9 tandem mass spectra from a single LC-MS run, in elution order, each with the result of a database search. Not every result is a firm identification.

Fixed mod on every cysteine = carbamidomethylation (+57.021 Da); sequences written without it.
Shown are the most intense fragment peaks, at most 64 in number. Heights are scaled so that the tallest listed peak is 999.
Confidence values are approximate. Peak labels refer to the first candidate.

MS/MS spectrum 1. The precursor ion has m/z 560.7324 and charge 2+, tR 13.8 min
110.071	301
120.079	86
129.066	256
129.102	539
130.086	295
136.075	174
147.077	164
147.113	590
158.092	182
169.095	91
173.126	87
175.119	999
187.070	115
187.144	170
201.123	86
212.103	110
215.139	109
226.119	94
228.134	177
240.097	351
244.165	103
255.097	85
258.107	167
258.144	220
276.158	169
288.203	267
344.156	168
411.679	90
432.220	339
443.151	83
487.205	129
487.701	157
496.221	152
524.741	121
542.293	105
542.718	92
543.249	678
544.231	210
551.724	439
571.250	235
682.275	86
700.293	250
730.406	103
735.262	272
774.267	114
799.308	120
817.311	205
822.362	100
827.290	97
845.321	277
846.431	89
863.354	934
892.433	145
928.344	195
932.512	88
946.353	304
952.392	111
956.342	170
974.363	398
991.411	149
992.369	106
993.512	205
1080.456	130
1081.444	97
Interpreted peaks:
m/z 147.11: y_1
m/z 276.16: y_2
m/z 700.29: y_6
m/z 863.35: y_7
m/z 991.41: y_8
m/z 496.22: y_8²⁺
m/z 258.11: b_2
m/z 774.27: b_6
m/z 845.32: b_7
m/z 974.36: b_8
m/z 129.10: y_1-H2O
m/z 130.09: y_1-NH3
m/z 258.14: y_2-H2O
m/z 682.28: y_6-H2O
m/z 487.21: y_8-H2O²⁺
m/z 487.70: y_8-NH3²⁺
m/z 240.10: b_2-H2O
m/z 827.29: b_7-H2O
m/z 956.34: b_8-H2O
m/z 817.31: a_7
m/z 946.35: a_8
m/z 551.72: precursor-H2O²⁺
m/z 443.15: internal-QYE(na)
m/z 136.08: Y immonium
Candidates, best first:
* EQYEAMAEK + a sodium ion in place of a proton (+21.982 Da) (site open) (0.90)
Neutral mass: 1119.450 Da

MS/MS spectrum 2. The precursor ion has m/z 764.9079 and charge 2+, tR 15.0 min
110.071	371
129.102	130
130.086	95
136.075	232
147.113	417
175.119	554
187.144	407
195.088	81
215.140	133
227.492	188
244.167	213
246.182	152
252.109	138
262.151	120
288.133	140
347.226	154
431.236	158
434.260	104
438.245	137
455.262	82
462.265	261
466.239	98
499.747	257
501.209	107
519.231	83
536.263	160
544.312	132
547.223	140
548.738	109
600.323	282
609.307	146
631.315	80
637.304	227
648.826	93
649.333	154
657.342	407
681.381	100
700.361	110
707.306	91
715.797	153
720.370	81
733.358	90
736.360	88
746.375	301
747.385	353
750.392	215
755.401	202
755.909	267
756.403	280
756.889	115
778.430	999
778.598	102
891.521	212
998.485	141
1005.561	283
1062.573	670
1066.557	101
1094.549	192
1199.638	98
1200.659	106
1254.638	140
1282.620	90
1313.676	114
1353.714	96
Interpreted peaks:
m/z 175.12: y_1
m/z 431.24: y_3
m/z 544.31: y_4
m/z 681.38: y_5
m/z 778.43: y_6
m/z 891.52: y_7
m/z 1005.56: y_8
m/z 1062.57: y_9
m/z 1199.64: y_10
m/z 600.32: y_10²⁺
m/z 1313.68: y_11
m/z 657.34: y_11²⁺
m/z 215.14: b_2
m/z 466.24: b_4
m/z 637.30: b_6
m/z 750.39: b_7
m/z 1353.71: b_12
m/z 648.83: y_11-NH3²⁺
m/z 733.36: b_7-NH3
m/z 187.14: a_2
m/z 438.25: a_4
m/z 609.31: a_6
m/z 755.40: precursor-H2O²⁺
m/z 755.91: precursor-NH3²⁺
m/z 195.09: internal-HG
m/z 252.11: internal-NH
m/z 110.07: H immonium
m/z 649.33: y_11-NH3²⁺+i
Candidates, best first:
* TINHGNLPHLQQR picked at isotope +1 (0.99)
Elemental formula: C65H106N24O19
Calculated mass: 1526.8066 Da
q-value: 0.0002
From protein: V-set and immunoglobulin domain containing 8 (VSIG8, A0AAA9T246)
Location: 74-86
Neutral mass: 1527.801 Da (M+1 peak)
Residues the ladder does not order: T1-I2

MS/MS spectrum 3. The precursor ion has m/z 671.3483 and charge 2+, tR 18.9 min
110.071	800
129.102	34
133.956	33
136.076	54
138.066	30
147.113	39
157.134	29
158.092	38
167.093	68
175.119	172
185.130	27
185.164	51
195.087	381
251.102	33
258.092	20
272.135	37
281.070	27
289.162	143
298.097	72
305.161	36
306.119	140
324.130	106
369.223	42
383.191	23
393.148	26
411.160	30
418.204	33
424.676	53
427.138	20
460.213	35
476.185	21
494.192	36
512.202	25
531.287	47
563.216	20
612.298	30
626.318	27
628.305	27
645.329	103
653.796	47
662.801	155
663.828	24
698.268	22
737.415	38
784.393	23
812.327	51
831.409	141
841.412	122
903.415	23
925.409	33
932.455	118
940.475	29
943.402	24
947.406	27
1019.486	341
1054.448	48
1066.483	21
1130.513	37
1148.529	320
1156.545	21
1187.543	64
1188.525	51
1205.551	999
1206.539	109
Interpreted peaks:
m/z 175.12: y_1
m/z 369.22: y_3
m/z 626.32: y_6
m/z 784.39: y_8
m/z 841.41: y_9
m/z 940.48: y_10
m/z 1156.55: y_12
m/z 185.13: b_2
m/z 158.09: y_1-NH3
m/z 383.19: b_4-H2O
m/z 157.13: a_2
Candidates, best first:
* ALDTVGSAGAEPPR picked at isotope +1 (0.75)
Neutral mass: 1340.682 Da (M+1 peak)

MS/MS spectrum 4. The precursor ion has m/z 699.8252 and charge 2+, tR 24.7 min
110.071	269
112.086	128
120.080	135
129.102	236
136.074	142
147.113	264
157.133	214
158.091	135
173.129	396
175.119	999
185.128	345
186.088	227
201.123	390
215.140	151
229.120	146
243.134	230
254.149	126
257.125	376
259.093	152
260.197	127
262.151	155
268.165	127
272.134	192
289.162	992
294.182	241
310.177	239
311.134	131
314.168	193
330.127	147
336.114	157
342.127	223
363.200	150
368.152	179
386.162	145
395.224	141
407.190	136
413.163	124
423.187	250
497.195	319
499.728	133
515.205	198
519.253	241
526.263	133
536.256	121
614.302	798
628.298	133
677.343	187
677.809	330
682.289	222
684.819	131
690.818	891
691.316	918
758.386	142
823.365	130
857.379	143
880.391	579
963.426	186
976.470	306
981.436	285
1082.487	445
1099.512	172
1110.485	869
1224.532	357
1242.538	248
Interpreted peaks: -
Candidates, best first: no peptide assigned
Neutral mass: 1397.636 Da

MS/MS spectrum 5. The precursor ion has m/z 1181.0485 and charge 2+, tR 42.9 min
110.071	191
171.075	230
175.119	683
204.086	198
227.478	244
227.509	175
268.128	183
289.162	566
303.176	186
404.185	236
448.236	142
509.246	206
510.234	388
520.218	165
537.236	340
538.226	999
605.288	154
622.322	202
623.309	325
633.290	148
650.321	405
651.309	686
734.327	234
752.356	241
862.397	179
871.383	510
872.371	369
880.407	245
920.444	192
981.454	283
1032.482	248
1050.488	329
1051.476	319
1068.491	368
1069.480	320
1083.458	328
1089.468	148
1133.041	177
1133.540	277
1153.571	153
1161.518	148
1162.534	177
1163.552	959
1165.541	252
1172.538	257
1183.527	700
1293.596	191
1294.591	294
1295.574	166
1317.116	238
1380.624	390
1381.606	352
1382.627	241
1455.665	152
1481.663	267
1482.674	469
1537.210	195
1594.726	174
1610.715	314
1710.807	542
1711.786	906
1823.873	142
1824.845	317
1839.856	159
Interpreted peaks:
m/z 175.12: y_1
m/z 448.24: y_3
m/z 871.38: y_6
m/z 1083.46: y_8
m/z 1293.60: y_10
m/z 1380.62: y_11
m/z 1481.66: y_12
m/z 1610.72: y_13
m/z 1711.79: y_14
m/z 1824.85: y_15
m/z 537.24: b_5
m/z 650.32: b_6
m/z 880.41: b_8
m/z 981.45: b_9
m/z 1068.49: b_10
m/z 268.13: b_3-H2O
m/z 520.22: b_5-NH3
m/z 633.29: b_6-NH3
m/z 862.40: b_8-H2O
m/z 1050.49: b_10-H2O
m/z 1051.48: b_10-NH3
m/z 1163.55: b_11-H2O
m/z 509.25: a_5
m/z 1172.54: precursor-NH3²⁺
m/z 110.07: H immonium
m/z 1294.59: y_10+i
m/z 1482.67: y_12+i
Candidates, best first:
* LDGNHITQ(deam)TSLPPDMYECLR (0.70)
* LDGN(deam)HITQTSLPPDMYECLR (0.25)
The doubt is over which residue is modified.
From protein: Lumican (LUM, Q05443)
Location: 315-334
Neutral mass: 2360.082 Da

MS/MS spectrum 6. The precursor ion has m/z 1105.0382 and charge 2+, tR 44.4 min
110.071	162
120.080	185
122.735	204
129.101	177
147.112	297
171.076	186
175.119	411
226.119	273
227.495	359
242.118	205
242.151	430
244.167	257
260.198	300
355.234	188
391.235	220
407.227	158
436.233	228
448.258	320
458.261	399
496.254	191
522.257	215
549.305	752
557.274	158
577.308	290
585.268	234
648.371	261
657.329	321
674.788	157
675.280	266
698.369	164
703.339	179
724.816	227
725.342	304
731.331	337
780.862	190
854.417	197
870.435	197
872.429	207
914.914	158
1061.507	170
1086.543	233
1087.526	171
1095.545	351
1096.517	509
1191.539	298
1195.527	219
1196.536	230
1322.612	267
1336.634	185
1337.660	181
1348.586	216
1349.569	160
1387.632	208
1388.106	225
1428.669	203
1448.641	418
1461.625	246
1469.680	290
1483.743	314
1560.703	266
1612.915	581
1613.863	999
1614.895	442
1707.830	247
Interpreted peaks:
m/z 147.11: y_1
m/z 260.20: y_2
m/z 391.24: y_3
m/z 448.26: y_4
m/z 549.31: y_5
m/z 648.37: y_6
m/z 1336.63: y_12
m/z 1483.74: y_13
m/z 1707.83: y_15
m/z 854.42: y_15²⁺
m/z 872.43: b_8
m/z 674.79: b_12²⁺
m/z 1461.63: b_13
m/z 731.33: b_13²⁺
m/z 1560.70: b_14
m/z 780.86: b_14²⁺
m/z 129.10: y_1-H2O
m/z 242.12: b_3-H2O
m/z 1095.55: precursor-H2O²⁺
m/z 110.07: H immonium
m/z 120.08: F immonium
Candidates, best first:
* TGTLQSHFCNSDLVVTGMIK picked at isotope +1 (0.99)
Elemental formula: C94H154N26O31S2
Calculated mass: 2207.0715 Da
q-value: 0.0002
From protein: Procollagen C-endopeptidase enhancer (PCOLCE, A0AAA9S0R0)
Location: 360-379
Neutral mass: 2208.062 Da (M+1 peak)
Residues the ladder does not order: T1-Q5, S6-H7, C9-D12

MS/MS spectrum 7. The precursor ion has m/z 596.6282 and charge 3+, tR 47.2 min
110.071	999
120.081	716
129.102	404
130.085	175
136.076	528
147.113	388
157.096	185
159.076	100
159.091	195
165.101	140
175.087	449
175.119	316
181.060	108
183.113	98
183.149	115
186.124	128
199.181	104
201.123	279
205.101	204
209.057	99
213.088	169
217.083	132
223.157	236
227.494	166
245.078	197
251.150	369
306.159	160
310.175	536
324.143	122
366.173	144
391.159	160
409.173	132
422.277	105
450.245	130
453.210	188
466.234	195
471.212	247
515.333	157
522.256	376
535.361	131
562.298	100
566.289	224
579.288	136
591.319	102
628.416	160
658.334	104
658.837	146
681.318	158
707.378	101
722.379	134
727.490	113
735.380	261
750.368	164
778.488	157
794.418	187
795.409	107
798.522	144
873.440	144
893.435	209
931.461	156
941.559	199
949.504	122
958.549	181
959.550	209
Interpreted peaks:
m/z 147.11: y_1
m/z 310.18: y_2
m/z 522.26: y_4
m/z 750.37: y_6
m/z 658.33: y_11²⁺
m/z 471.21: b_3
m/z 129.10: y_1-H2O
m/z 130.09: y_1-NH3
m/z 453.21: b_3-H2O
m/z 566.29: b_4-H2O
m/z 306.16: a_2
m/z 893.44: precursor²⁺
m/z 110.07: H immonium
m/z 120.08: F immonium
m/z 136.08: Y immonium
m/z 159.09: W immonium
m/z 658.84: y_11²⁺+i
Candidates, best first:
* FWHISDLHLDPDYK picked at isotope +2 (0.70)
Neutral mass: 1786.863 Da (M+2 peak)

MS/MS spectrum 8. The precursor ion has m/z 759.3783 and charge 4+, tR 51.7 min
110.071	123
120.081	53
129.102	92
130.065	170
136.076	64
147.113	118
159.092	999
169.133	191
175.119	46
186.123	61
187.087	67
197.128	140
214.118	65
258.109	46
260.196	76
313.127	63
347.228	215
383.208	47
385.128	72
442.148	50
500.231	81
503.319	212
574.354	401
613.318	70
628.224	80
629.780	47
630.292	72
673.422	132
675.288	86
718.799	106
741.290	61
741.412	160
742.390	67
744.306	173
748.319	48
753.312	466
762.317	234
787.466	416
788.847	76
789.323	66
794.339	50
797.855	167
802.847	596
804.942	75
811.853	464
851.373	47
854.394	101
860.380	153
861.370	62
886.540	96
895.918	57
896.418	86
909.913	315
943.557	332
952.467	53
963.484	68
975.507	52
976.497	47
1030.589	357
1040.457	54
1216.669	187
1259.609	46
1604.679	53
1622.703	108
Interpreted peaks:
m/z 147.11: y_1
m/z 260.20: y_2
m/z 347.23: y_3
m/z 503.32: y_5
m/z 574.35: y_6
m/z 673.42: y_7
m/z 787.47: y_8
m/z 886.54: y_9
m/z 943.56: y_10
m/z 1030.59: y_11
m/z 1216.67: y_12
m/z 385.13: b_3
m/z 442.15: b_4
m/z 628.22: b_5
m/z 854.39: b_7
m/z 1040.46: b_9
m/z 675.29: b_12²⁺
m/z 718.80: b_13²⁺
m/z 762.32: b_14²⁺
m/z 1622.70: b_15
m/z 811.85: b_15²⁺
m/z 860.38: b_16²⁺
m/z 909.91: b_17²⁺
m/z 129.10: y_1-H2O
m/z 753.31: b_14-H2O²⁺
m/z 1604.68: b_15-H2O
m/z 802.85: b_15-H2O²⁺
m/z 851.37: b_16-H2O²⁺
m/z 169.13: internal-VP-CO
m/z 186.12: internal-VN-CO
m/z 197.13: internal-VP
m/z 214.12: internal-VN
m/z 383.21: internal-PVW
m/z 110.07: H immonium
m/z 159.09: W immonium
Candidates, best first:
* SCHGWILGEHGDSSVPVWSGVNVAGVSLK (0.99)
Elemental formula: C134H204N38O41S
Calculated mass: 3033.4767 Da
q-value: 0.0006
Neutral mass: 3033.484 Da
Residues the ladder does not order: S1-H3, G8-E9, H10-D12, G25-V26

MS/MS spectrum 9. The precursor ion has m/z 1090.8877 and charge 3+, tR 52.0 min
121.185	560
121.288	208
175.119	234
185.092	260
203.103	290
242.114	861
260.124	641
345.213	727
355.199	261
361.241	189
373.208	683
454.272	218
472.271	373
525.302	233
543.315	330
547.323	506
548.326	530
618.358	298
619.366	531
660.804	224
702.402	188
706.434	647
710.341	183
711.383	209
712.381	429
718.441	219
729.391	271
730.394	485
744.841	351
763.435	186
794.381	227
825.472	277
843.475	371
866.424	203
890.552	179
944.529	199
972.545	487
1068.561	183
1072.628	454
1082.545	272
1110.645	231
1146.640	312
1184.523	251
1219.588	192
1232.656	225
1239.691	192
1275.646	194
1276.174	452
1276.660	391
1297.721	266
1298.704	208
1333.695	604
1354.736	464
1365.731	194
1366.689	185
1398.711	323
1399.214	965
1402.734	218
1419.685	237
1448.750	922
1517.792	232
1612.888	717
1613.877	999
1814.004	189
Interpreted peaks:
m/z 175.12: y_1
m/z 972.55: y_9
m/z 543.32: y_10²⁺
m/z 1297.72: y_12
m/z 1354.74: y_13
m/z 1517.79: y_14
m/z 1068.56: y_20²⁺
m/z 660.80: b_13²⁺
m/z 1419.69: b_14
m/z 710.34: b_14²⁺
m/z 744.84: b_15-H2O²⁺
m/z 794.38: b_16-H2O²⁺
Candidates, best first:
* VHSPFGHTEAAADVSVFYGPDLPVITVSSNR picked at isotope +1 (0.90)
Elemental formula: C147H221N39O46
Calculated mass: 3268.6153 Da
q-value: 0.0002
From protein: V-set and immunoglobulin domain containing 10 like (VSIG10L, F1MKV3)
Location: 416-446
Neutral mass: 3269.641 Da (M+1 peak)
Residues the ladder does not order: V1-A11, A12-D13, S15-F17, P20-D21, P23-N30

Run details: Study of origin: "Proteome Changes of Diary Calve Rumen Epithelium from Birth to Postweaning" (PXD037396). Source species: Bos taurus. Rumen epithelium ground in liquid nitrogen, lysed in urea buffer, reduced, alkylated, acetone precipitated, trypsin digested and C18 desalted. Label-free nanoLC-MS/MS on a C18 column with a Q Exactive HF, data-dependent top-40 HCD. Enzymatic digestion was performed using trypsin. MS/MS on Q Exactive HF, fragmentation by HCD.